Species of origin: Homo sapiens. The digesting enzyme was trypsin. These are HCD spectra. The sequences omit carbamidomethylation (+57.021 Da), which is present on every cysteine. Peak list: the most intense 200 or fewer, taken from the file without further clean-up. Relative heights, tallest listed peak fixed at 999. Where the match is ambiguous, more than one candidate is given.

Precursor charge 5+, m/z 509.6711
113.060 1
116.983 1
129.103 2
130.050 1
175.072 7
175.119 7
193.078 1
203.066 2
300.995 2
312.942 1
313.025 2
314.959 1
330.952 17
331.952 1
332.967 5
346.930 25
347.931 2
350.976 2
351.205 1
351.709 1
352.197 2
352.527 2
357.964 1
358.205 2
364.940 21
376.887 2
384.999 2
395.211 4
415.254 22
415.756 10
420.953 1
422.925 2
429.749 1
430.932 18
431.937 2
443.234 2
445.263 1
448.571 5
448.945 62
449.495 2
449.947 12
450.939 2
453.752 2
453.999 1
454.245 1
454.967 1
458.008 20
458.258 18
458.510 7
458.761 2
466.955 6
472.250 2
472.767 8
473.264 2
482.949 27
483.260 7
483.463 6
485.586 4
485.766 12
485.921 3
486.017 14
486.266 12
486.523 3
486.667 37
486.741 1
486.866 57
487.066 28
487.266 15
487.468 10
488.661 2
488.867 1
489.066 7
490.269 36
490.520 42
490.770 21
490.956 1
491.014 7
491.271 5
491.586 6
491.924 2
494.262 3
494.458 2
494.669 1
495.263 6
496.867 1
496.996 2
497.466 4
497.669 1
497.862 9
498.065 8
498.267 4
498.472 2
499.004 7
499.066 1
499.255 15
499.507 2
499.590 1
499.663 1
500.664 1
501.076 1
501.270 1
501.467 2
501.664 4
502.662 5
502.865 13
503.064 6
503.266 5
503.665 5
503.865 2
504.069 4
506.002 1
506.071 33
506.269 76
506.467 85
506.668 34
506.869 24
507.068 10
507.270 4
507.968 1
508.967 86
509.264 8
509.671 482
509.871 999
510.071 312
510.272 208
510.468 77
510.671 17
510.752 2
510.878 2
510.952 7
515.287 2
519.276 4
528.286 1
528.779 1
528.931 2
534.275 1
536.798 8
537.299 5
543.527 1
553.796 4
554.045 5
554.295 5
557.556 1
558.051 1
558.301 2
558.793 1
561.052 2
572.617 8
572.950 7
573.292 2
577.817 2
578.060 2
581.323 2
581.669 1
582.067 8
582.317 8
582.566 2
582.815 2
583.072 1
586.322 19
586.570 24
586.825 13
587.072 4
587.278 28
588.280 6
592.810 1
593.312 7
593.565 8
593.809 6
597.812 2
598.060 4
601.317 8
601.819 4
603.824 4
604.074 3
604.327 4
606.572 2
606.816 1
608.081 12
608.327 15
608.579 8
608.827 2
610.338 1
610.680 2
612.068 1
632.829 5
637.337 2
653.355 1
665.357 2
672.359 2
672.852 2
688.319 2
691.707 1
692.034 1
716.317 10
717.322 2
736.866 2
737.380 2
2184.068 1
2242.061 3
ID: DSLRDESQRKKEQDKLQRER
Probability: 0.99
Alternatives: none close
Modifications: none
Molecular formula: C102H178N38O38
Theoretical neutral mass: 2543.3164 Da
Precursor error: +1.1 ppm
Matched intensity: 71%
Backbone bonds with an ion: 13 of 19
From protein: Coiled-coil domain-containing protein 43 (CCDC43, Q96MW1)
Protein positions: 182-201
Protein's organism: Homo sapiens
Neutral mass: 2543.319 Da
Stretches of unproven order: L3-R4, Q8-K10, L16-E19
Peak labels: prec^5 13C 509.871 | prec^5 509.671 | prec^5 13C2 510.071 | prec^5 13C3 510.272 | prec-NH3^5 13C 506.467 | prec-NH3^5 506.269 | y19^5 13C 486.866 | y19^5 486.667 | prec-NH3^5 13C2 506.668 | prec-H2O^5 506.071 | y19^5 13C2 487.066 | b5+ 587.278 | prec-NH3^5 13C3 506.869 | y6++ 415.254 | y19^5 13C3 487.266 | y6++ 13C 415.756 | b6+ 716.317 | y8++ 536.798 | b14+++ 572.617 | y9++ 601.317 | y7++ 472.767 | b14+++ 13C 572.950 | y1+ 175.119 | a2+ 175.072 | b5+ 13C 588.280 | b12+++ 491.586 | b11+++ 448.571 | y8++ 13C 537.299 | y9++ 13C 601.819 | y13+++ 581.323 | b11++ 672.359 | b4+ 472.250 | y7++ 13C 473.264 | b6+ 13C 717.322 | b2+ 203.066 | b12+++ 13C 491.924 | y3-NH3+ 443.234 | b12++ 736.866 | y10++ 665.357 | y8+++ 358.205 | y15+++ 653.355 | b13+++ 534.275 | y8-NH3++ 528.286 | y14+++ 610.338 | b4-H2O+ 454.245 | y9-NH3++ 592.810 | y16+++ 691.707 | y5++ 351.205